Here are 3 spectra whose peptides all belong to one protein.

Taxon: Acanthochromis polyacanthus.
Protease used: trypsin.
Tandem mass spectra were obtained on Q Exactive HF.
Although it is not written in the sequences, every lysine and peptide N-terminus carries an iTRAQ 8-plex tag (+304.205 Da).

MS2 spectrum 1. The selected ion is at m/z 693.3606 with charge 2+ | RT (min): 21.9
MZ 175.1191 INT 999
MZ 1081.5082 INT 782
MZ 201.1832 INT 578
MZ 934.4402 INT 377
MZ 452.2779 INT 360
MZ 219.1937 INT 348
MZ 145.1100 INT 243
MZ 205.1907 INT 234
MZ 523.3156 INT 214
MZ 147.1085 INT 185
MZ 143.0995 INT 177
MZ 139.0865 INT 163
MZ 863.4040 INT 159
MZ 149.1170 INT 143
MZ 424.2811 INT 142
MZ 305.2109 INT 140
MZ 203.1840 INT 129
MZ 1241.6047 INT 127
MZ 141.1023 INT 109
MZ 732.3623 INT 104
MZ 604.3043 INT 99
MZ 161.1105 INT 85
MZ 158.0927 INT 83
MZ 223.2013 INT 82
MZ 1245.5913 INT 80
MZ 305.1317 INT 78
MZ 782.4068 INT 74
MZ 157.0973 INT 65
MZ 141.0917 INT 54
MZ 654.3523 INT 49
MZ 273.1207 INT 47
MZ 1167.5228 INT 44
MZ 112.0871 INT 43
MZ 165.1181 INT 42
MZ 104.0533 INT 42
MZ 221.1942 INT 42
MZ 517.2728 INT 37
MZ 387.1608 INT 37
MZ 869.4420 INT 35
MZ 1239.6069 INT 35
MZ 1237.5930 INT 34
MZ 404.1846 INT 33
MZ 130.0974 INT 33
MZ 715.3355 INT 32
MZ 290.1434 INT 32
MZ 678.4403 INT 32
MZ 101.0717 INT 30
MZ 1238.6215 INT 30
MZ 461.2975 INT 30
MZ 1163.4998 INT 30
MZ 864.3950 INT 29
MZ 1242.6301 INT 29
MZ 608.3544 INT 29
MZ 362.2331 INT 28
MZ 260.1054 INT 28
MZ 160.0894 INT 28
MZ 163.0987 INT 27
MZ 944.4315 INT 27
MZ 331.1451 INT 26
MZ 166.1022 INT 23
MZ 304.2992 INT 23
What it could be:
* FAMQSLNDR - confident, 99%
Peak identities: y_1 (175.1191), y_8 (934.4402), b_1 (452.2779), b_2 (523.3156), y_7 (863.4040), a_1 (424.2811), intact tag (305.2109), y_6 (732.3623), y_5 (604.3043), y_1-17 (158.0927), b_4 (782.4068), b_3 (654.3523), y_2-17 (273.1207), imm(R-17) (112.0871), imm(M) (104.0533), y_4 (517.2728), y_3-17 (387.1608), b_5 (869.4420), y_3 (404.1846), y_6-17 (715.3355), y_2 (290.1434), imm(Q) (101.0717)

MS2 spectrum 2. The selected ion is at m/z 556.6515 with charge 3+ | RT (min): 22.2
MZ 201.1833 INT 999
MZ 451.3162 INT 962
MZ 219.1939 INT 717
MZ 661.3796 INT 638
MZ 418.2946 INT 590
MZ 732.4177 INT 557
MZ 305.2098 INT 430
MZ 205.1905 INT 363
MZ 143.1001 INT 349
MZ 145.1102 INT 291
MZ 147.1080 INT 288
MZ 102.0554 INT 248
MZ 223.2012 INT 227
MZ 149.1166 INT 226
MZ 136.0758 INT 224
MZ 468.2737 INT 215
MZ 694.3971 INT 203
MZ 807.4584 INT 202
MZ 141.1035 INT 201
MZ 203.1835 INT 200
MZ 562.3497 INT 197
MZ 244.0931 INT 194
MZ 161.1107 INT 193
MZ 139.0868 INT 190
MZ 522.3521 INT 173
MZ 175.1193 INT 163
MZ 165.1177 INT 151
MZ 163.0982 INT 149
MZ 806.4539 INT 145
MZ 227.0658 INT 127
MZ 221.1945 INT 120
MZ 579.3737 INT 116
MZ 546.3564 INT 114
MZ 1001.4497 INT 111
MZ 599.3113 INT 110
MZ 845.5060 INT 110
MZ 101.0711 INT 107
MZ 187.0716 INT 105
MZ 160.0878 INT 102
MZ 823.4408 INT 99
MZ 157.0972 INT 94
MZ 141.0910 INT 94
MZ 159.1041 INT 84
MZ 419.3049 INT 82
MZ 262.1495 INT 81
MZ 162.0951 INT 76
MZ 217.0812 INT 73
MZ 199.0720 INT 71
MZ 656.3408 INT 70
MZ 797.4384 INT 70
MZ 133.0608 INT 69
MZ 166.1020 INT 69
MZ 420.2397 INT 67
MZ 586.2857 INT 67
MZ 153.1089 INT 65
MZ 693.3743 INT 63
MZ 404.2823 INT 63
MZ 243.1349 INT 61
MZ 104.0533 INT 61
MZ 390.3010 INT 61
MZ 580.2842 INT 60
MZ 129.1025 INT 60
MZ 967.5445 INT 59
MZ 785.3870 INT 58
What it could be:
* LQDALEDQK - confident, 99%
Peak identities: y_1 (451.3162), b_3 (661.3796), b_1 (418.2946), b_4 (732.4177), intact tag (305.2098), imm(E) (102.0554), y_3 (694.3971), y_2-17 (562.3497), y_2 (579.3737), b_2 (546.3564), b_5 (845.5060), imm(Q) (101.0711), y_4 (823.4408), a_1 (390.3010)

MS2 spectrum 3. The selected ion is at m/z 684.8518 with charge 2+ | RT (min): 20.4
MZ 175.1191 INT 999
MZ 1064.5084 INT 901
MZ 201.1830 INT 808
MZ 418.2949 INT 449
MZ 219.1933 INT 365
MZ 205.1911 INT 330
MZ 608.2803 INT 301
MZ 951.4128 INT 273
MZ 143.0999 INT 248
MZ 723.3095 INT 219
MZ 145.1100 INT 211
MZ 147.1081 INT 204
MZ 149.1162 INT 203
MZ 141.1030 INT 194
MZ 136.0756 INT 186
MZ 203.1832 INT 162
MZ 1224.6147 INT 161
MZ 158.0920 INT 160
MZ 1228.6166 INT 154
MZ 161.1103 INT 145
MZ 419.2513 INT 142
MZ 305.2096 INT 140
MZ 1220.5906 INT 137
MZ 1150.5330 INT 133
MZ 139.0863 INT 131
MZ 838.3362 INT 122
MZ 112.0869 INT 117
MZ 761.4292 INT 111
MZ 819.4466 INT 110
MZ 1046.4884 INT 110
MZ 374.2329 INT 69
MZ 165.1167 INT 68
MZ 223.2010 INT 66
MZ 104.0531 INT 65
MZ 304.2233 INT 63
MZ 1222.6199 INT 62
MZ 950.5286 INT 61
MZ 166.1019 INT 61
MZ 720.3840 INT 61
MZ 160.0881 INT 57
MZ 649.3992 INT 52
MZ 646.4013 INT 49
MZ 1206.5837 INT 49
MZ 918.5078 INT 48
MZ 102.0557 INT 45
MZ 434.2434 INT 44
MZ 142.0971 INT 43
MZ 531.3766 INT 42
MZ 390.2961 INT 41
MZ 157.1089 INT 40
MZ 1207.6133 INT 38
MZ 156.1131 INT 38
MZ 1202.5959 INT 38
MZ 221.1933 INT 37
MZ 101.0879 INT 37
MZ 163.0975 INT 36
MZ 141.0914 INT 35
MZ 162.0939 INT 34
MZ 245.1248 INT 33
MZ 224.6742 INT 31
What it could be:
* LIDDTNMSR - fairly confident, 90%
Peak identities: y_1 (175.1191), b_1 (418.2949), y_5 (608.2803), y_8 (951.4128), y_6 (723.3095), y_1-17 (158.0920), intact tag (305.2096), y_7 (838.3362), imm(R-17) (112.0869), b_4 (761.4292), imm(M) (104.0531), b_3 (646.4013), b_2 (531.3766), a_1 (390.2961), y_1-18 (157.1089), y_2-17 (245.1248)
Further peaks fit a co-eluting peptide: NTAEVVYLR (2+, m/z 684.89): y_5 (649.3992), b_4 (720.3840), b_5 (819.4466), y_8 (950.5286)

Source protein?
Keratin 18a, tandem duplicate 1 (A0A3Q1G7P9).

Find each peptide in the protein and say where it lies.
FAMQSLNDR (92-100), LIDDTNMSR (198-206), LQDALEDQK (401-409).

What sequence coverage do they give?
The peptides cover 27 of the 437 residues, i.e. 6%.